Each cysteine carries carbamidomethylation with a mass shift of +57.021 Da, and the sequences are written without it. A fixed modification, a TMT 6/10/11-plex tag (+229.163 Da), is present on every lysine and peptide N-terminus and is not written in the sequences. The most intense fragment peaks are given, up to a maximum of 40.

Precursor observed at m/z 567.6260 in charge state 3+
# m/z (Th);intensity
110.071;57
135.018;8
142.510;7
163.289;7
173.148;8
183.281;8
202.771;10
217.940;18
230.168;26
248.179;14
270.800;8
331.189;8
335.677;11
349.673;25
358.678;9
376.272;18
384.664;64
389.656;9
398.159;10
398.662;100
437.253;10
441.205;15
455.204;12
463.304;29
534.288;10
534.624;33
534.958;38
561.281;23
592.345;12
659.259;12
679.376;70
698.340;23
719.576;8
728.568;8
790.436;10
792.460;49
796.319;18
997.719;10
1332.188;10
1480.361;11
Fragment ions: 110.071 Imm-H, 230.168 tag ion, 331.189 y4-H2O²⁺, 349.673 b4-H3PO4²⁺, 376.272 y1, 389.656 b4-H2O²⁺, 398.662 b4²⁺, 455.204 b5²⁺, 463.304 y2, 534.958 precursor-H3PO4³⁺, 561.281 b3-H3PO4, 592.345 y3, 659.259 b3, 679.376 y4, 698.340 b4-H3PO4, 792.460 y5, 796.319 b4
Top candidate: S[Phospho]FDHLISESK, 99%
Precursor mass error: -1.5 ppm
Protein: Neurofibromin (nf1a, A0A8M9PLQ0)
Organism: Danio rerio
Precursor neutral mass: 1699.856 Da
Stretches of unproven order: S1-D3

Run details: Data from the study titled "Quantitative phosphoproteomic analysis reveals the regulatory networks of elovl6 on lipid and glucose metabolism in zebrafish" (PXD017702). The specimen is from Danio rerio. Liver lysis in 8 M urea, trypsin digestion, TMT labelling and pooling, high-pH reverse-phase fractionation into 6 fractions, IMAC phosphopeptide enrichment; nanoLC (EASY-nLC 1000) Q Exactive Plus DDA, HCD. Sample details: material: liver; extract: IMAC phosphopeptide enrichment; tmt mix: wild type and elovl6 knockout livers. Digestion was done with trypsin. Spectra from Q Exactive Plus, fragmentation method HCD.